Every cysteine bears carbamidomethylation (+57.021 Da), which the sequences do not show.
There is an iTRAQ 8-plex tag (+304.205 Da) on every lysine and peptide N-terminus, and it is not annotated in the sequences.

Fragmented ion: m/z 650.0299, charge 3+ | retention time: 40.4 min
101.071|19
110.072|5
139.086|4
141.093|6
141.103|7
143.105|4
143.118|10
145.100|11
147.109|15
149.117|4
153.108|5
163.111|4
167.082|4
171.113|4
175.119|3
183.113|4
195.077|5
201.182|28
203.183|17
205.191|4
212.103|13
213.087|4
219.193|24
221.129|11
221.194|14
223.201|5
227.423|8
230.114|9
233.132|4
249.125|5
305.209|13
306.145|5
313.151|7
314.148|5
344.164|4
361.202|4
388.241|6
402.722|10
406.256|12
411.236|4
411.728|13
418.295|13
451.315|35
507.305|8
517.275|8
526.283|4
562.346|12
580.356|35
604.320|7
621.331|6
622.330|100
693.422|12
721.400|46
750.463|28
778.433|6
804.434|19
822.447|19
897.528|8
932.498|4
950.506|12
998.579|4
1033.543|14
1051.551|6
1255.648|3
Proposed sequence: TTDVTQTFGIEK 0.99
Formula: C72[13C]14H142N20[15N]2O28; Error: -4.9 ppm; Explained intensity: 59%; Backbone bonds with an ion: 11 of 11; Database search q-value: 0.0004
Assignments: 451.32 is y1 +K, 580.36 is y2 +E, 750.46 is y4 +GI, 897.53 is y5 +F, 998.58 is y6 +T, 406.26 is b1 +T, 507.31 is b2 +T, 622.33 is b3 +D, 721.40 is b4 +V, 822.45 is b5 +T, 950.51 is b6 +Q, 1051.55 is b7 +T, 1255.65 is b9 +FG, 562.35 is y2-H2O, 604.32 is b3-H2O, 804.43 is b5-H2O, 932.50 is b6-H2O, 1033.54 is b7-H2O, 143.12 is int(GI-CO), 171.11 is int(GI), 212.10 is int(TQ-H2O), 230.11 is int(TQ), 306.15 is int(TFG), 101.07 is imm Q, 305.21 is cleaved tag

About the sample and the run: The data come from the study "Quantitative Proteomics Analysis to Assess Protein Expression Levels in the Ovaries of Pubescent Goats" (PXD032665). Sample: Capra hircus. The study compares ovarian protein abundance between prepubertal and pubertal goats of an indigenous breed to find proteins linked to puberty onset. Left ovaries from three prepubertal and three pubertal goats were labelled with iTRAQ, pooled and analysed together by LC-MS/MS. Sample conditions: strain: Anhui white goat; material: ovary; itraq mix: prepubertal and pubertal ovaries. Digest: trypsin. The instrument used was Q Exactive HF.